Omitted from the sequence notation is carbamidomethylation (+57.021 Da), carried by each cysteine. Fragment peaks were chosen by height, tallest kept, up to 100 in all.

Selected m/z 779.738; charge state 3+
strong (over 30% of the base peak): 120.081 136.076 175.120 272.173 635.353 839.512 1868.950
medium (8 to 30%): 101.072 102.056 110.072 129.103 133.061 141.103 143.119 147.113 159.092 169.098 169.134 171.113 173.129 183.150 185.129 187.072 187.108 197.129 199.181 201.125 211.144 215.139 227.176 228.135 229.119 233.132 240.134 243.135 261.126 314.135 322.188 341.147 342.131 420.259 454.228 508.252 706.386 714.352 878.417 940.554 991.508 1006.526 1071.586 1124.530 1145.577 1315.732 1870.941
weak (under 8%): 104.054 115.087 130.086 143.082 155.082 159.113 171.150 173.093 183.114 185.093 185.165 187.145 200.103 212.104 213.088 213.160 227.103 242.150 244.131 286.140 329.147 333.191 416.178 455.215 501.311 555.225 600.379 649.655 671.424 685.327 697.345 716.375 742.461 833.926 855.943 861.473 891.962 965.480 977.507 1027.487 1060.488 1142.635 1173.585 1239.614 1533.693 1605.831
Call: M[+15.9949]LPENLPTDPAAMTPAAVAAALR [99%]
Modified residues: oxidation on M1
Formula: C101H169N27O32S2
Matched intensity: 28%
Bond coverage: 13 of 22
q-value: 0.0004
Taxon: Trypanosoma brucei
Precursor neutral mass: 2336.192 Da
Residues whose order the peaks leave open: M1-L2, P3-L6, P7-D9, A19-L22
Fragment ions: {"y9+": 839.51, "y1+": 175.12, "b6+": 714.35, "a2+": 233.13, "b2+": 261.13, "immonium E": 102.06, "int(PAA)": 240.13, "int(LPEN)": 454.23, "y10+": 940.55, "b10+": 1124.53, "b2-CH4SO+": 197.13, "y11+": 1071.59, "int(PTD)": 314.14, "int(PEN)": 341.15, "y9++": 420.26, "y17-H2O+": 1605.83, "b9+": 1027.49, "int(AAV)": 242.15, "immonium M": 104.05, "y7+": 671.42, "y8+": 742.46, "y6+": 600.38, "y5+": 501.31, "y12+": 1142.64}

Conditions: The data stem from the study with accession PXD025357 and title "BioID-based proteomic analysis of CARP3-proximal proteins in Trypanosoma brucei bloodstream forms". Sample origin: Trypanosoma brucei. Recorded for this sample: material: cells; time: bloodstream form. Proteolysis: trypsin. Instrument = Q Exactive. Fragment m/z values are singly charged equivalents where a charge could be assigned, and as recorded otherwise.